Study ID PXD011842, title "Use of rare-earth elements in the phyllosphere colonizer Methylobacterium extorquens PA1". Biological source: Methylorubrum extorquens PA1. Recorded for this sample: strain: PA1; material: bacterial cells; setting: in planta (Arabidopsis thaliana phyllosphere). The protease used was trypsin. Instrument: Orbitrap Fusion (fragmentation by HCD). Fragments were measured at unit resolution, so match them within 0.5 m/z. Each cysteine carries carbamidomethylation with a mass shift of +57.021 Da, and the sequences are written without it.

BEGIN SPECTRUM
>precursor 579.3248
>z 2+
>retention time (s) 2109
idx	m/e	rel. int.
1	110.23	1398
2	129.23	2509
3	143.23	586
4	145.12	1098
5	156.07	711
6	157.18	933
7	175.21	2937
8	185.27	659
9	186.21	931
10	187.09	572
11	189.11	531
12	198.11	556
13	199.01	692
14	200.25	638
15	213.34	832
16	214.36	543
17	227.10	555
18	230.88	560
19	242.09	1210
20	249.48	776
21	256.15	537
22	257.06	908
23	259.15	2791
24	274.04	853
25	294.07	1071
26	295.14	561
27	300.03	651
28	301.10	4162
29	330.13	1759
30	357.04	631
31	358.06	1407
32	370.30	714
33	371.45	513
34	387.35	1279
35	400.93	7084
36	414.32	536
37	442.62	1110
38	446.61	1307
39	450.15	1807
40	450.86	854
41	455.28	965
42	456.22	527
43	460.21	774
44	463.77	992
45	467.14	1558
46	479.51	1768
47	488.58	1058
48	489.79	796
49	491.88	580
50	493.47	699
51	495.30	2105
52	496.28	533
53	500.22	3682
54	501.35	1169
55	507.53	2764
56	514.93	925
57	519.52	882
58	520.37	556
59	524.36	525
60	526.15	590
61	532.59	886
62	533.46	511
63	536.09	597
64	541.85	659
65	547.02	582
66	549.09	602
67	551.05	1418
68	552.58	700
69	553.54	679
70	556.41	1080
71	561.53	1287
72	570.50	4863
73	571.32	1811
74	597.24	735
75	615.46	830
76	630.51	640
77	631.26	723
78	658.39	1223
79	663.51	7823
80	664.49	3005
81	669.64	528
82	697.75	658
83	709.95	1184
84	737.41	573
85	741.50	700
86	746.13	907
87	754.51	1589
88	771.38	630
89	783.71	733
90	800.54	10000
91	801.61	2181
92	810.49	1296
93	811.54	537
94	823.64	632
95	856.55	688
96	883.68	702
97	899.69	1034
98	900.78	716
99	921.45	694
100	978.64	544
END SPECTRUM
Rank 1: GSNVHYLLVR - near certain, 99%
Formula: C52H84N16O14; Precursor error: -0.2 ppm; Intensity explained: 50%
Assignments:
ion	m/z
y1 +R	175.21
y3 +LV	387.35
y4 +L	500.22
y5 +Y	663.51
y6 +H	800.54
y6^2	400.93
y7 +V	899.69
y8^2 +N	507.53
y9^2 +S	551.05
b2 +GS	145.12
b3 +N	259.15
b5 +VH	495.30
b6 +Y	658.39
b7 +L	771.38
y1-H2O	157.18
y3-NH3	370.30
b3-NH3	242.09
b7-NH3	754.51
a8	856.55
parent-H2O^2	570.50
H immonium	110.23
b5+i	496.28
y4+i	501.35
y5+i	664.49
y6+i	801.61
y7+i	900.78